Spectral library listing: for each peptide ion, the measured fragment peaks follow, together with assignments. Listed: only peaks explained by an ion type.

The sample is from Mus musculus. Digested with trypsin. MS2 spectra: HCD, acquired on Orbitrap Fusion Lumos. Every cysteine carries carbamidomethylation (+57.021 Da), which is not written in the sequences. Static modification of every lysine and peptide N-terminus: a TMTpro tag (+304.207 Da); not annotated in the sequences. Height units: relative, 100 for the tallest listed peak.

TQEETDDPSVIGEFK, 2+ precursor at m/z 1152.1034
305.215 | 46 (tag ion)
406.261 | 35 (b1)
451.320 | 82 (y1)
534.323 | 30 (b2)
598.389 | 41 (y2)
663.363 | 51 (b3)
784.452 | 77 (y4)
792.403 | 33 (b4)
897.536 | 50 (y5)
1008.482 | 29 (b6)
1123.510 | 100 (b7)
1180.689 | 48 (y8)
1181.695 | 65 (y8 M+1)
Posterior probability: 0.99

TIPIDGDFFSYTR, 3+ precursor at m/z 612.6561
120.081 | 29 (imm. F)
136.076 | 5 (imm. Y)
158.092 | 4 (y1-NH3)
173.056 | 3 (internal DG)
175.119 | 8 (y1)
183.149 | 25 (internal IP-CO)
211.144 | 20 (internal IP)
235.108 | 3 (internal FS)
259.141 | 4 (y2-NH3)
276.166 | 3 (y2)
288.083 | 5 (internal DGD)
305.215 | 4 (tag ion)
324.228 | 2 (internal IPI)
326.172 | 14 (internal PID)
378.267 | 2 (a1)
406.263 | 36 (b1)
422.204 | 2 (y3-NH3)
439.231 | 5 (y3)
491.352 | 9 (a2)
498.220 | 6 (internal PIDGD)
501.336 | 9 (b2-H2O)
509.239 | 2 (y4-NH3)
519.347 | 100 (b2)
526.263 | 21 (y4)
616.397 | 2 (b3)
673.332 | 26 (y5)
729.484 | 5 (b4)
820.400 | 18 (y6)
844.511 | 3 (b5)
935.430 | 4 (y7)
992.450 | 12 (y8)
1016.558 | 8 (b7)
1089.468 | 4 (y9-H2O)
1090.465 | 4 (y9-H2O M+1)
1107.476 | 23 (y9)
1220.556 | 3 (y10)
1221.570 | 4 (y10 M+1)
Posterior probability: 0.99